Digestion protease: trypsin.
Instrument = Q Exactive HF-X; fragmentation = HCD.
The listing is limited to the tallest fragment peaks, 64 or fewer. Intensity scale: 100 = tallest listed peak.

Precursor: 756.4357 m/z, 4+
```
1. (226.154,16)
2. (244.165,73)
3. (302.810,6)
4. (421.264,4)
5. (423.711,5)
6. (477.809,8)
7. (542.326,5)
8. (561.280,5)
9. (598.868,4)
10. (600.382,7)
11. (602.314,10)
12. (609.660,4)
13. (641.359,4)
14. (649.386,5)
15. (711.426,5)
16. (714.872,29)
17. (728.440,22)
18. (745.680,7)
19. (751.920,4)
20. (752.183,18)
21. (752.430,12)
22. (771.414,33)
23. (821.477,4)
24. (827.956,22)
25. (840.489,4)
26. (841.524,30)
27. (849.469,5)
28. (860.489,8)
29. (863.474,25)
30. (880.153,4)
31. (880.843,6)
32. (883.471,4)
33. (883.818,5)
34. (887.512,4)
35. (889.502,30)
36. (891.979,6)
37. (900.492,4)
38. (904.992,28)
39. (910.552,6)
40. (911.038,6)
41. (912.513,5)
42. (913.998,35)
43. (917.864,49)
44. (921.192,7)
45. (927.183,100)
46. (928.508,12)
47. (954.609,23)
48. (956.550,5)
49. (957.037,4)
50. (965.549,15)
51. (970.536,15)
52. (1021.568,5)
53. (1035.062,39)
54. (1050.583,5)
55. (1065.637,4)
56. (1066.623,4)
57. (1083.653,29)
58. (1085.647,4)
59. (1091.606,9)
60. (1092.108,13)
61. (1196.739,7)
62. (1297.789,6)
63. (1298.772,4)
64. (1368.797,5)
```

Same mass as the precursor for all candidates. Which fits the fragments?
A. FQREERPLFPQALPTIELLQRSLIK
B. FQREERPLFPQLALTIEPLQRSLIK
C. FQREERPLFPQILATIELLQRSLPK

Option C: FQREERPLFPQILATIELLQRSLPK. Matching b and y ions: 6 for A, 20 for B and 31 for C.

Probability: 0.99
Interpreted peaks:
ion	m/z
y2-18	226.154
y2	244.165
y7^2+	421.264
b6^2+	423.711
y8^2+	477.809
y9^2+	542.326
b4	561.280
y10^2+	598.868
y5	600.382
b9^2+	602.314
b15^3+	609.660
y11^2+	649.386
y6-17	711.426
b11^2+	714.872
y6	728.440
prec-18^4+	751.920
prec-17^4+	752.183
prec-17^4+ 13C	752.430
b12^2+	771.414
y21^3+	821.477
b13^2+	827.956
y7	841.524
b21^3+	860.489
b14^2+	863.474
b22^3+	889.502
b15-18^2+	904.992
y16^2+	910.552
b15^2+	913.998
b23^3+	927.183
y8	954.609
b16^2+	970.536
b17^2+	1035.062
y9-18	1065.637
y9-17	1066.623
y9	1083.653
b18^2+	1091.606
b18^2+ 13C	1092.108
y10	1196.739
y11	1297.789
y12	1368.797